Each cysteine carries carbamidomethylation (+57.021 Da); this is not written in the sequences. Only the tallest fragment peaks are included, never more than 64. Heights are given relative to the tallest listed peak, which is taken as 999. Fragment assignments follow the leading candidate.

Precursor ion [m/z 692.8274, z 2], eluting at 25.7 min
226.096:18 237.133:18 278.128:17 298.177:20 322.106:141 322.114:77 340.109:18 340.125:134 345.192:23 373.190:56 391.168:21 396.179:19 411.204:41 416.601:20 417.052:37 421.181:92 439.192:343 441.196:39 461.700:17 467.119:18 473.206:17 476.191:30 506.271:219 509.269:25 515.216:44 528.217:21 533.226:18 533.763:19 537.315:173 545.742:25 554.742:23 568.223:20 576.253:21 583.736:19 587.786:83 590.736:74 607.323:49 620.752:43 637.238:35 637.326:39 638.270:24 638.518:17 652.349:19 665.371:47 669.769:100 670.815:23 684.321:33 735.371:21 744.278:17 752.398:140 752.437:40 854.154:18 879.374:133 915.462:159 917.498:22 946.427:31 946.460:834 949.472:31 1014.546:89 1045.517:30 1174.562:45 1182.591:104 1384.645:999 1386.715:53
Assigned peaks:
322.114	b3-H2O
340.125	b3
421.181	b4-H2O
439.192	b4
441.196	internal-PDID
506.271	y4
684.321	parent-NH3 2+
879.374	b8
946.460	y8
1045.517	y9
1182.591	y10
1384.645	parent
Peptide call: DSHVPDIDPAYR
Estimated confidence: 0.90
Alternative assignments: none close
Mods: none; Chemical formula: C60H89N17O21; Calculated monoisotopic mass: 1383.6419 Da; Precursor error: -1.2 ppm; Intensity explained: 58%; Backbone bonds with an ion: 4 of 11; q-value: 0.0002; Taxon: Caulobacter vibrioides; Precursor neutral mass: 1383.640 Da; Order not fixed by the main ion series: D1-S2, P5-D8, P9-R12

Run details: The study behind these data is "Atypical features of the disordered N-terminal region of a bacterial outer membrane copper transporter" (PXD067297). This one is from Caulobacter vibrioides NA1000. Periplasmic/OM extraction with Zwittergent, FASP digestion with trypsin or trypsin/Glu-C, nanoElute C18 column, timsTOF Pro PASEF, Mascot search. Experimental condition: strain: NA1000; medium: PYE. The digest was prepared with trypsin. Instrument = timsTOF Pro.